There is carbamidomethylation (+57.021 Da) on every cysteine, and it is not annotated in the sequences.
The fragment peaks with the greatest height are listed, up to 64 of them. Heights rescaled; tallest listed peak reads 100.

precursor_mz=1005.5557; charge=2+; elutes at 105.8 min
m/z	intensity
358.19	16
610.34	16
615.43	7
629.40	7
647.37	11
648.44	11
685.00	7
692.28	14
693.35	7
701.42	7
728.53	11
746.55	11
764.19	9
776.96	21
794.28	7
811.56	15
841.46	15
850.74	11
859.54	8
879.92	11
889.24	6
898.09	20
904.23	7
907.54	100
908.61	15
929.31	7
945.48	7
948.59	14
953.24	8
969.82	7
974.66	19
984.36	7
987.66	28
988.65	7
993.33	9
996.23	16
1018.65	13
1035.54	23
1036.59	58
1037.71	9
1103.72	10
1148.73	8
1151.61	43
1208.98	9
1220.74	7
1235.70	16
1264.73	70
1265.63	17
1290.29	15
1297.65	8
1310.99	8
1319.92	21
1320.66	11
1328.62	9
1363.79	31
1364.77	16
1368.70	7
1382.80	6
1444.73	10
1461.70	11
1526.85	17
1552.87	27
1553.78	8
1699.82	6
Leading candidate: LTGVLYVLDEPSIGLHQR
How sure: 0.99
PTMs: none; Mass error: +1.1 ppm; Intensity explained: 57%; Bond coverage: 7 of 17; Residues the ladder does not order: L1-L5, P11-I13, G14-R18
Assignments:
358.19	16	n/a
610.34	16	y5
615.43	7	n/a
629.40	7	b6-H2O
647.37	11	b6
648.44	11	n/a
685.00	7	n/a
692.28	14	n/a
693.35	7	n/a
701.42	7	n/a
728.53	11	b7-H2O
746.55	11	b7
764.19	9	y13(2+)
776.96	21	n/a
794.28	7	n/a
811.56	15	y14-H2O(2+)
841.46	15	b8-H2O
850.74	11	n/a
859.54	8	b8
879.92	11	n/a
889.24	6	n/a
898.09	20	n/a
904.23	7	n/a
907.54	100	y8
908.61	15	y8 iso1
929.31	7	n/a
945.48	7	n/a
948.59	14	n/a
953.24	8	n/a
969.82	7	n/a
974.66	19	b9
984.36	7	n/a
987.66	28	n/a
988.65	7	n/a
993.33	9	n/a
996.23	16	n/a
1018.65	13	y9-H2O
1035.54	23	n/a
1036.59	58	y9
1037.71	9	y9 iso1
1103.72	10	b10
1148.73	8	n/a
1151.61	43	y10
1208.98	9	n/a
1220.74	7	n/a
1235.70	16	n/a
1264.73	70	y11
1265.63	17	y11 iso1
1290.29	15	n/a
1297.65	8	n/a
1310.99	8	n/a
1319.92	21	n/a
1320.66	11	n/a
1328.62	9	n/a
1363.79	31	y12
1364.77	16	y12 iso1
1368.70	7	n/a
1382.80	6	b13-H2O
1444.73	10	n/a
1461.70	11	n/a
1526.85	17	y13
1552.87	27	b15-H2O
1553.78	8	b15-H2O iso1
1699.82	6	n/a

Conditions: Taxon: Staphylococcus aureus subsp. aureus str. Newman. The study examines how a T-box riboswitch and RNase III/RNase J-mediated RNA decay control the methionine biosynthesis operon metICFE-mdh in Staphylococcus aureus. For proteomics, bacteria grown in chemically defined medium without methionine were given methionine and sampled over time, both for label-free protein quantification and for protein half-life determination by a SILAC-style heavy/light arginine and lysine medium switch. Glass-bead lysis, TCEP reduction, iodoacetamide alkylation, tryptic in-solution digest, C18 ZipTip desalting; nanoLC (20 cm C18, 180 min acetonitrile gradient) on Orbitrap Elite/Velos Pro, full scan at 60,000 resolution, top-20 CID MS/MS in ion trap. Peptides were produced with trypsin as the protease. Fragmentation | CID. Fragments were measured at unit resolution, so match them within 0.5 m/z.